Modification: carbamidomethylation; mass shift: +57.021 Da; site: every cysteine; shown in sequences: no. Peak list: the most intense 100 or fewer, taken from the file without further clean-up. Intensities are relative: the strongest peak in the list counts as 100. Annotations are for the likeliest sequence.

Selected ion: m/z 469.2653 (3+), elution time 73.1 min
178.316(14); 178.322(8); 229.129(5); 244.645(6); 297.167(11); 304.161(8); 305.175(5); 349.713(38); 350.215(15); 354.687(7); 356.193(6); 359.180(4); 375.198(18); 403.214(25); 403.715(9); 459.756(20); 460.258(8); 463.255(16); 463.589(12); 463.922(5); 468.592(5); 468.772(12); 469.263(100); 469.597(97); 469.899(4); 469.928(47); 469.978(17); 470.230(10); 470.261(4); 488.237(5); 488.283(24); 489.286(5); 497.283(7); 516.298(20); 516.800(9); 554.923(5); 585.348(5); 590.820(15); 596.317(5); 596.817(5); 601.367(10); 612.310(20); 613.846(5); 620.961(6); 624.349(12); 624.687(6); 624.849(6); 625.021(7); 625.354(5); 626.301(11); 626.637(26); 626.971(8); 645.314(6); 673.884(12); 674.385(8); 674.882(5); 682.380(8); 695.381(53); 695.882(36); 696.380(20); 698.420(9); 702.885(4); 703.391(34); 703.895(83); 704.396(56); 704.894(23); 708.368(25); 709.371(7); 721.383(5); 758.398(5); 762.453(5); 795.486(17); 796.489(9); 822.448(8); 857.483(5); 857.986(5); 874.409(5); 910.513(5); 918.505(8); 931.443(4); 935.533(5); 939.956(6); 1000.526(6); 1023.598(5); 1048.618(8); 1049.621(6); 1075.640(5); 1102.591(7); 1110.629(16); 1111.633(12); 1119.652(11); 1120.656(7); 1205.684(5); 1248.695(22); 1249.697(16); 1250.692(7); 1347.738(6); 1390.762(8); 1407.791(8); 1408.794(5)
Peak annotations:
y2	304.161
y3	375.198
y4	488.283
y4^2	244.645
y5	601.367
y6	698.420
y6^2	349.713
z3	359.180
z5	585.348
z7	795.486
z8	910.513
z9	1023.598
z10	1110.629
z11^2	624.349
b7	708.368
b7^2	354.687
b8^2	403.214
b9	918.505
b9^2	459.756
b10^2	516.298
c3	297.167
c5	497.283
c6	612.310
c8	822.448
c9	935.533
c10	1048.618
c11	1119.652
c12	1248.695
z7+1	796.489
z10+1	1111.633
precursor^3	469.263
precursor^2	703.391
y6^2 M+1	350.215
b8^2 M+1	403.715
b9^2 M+1	460.258
precursor^3 M+1	469.597
precursor^3 M+2	469.928
precursor^3 M+3	470.261
y4 M+1	489.286
b10^2 M+1	516.800
z11^2 M+1	624.849
z11^2 M+2	625.354
b7 M+1	709.371
c10 M+1	1049.621
c11 M+1	1120.656
c12 M+1	1249.697
c12 M+2	1250.692
Putative peptide: AAHSIDLPLIAER (99%)
Mods: none
Chemical formula: C62H104N18O19
Precursor mass error: +1.1 ppm
Explained intensity: 55%
Observed mass: 1404.774 Da

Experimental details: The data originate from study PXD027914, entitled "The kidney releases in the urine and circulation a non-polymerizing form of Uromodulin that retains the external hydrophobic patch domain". Conditions of this sample: organism: Homo sapiens; method: Orbitrap Fusion Lumos, trypsin digest, EThcD. Digestion protease: trypsin. Peptides were fragmented with EThcD.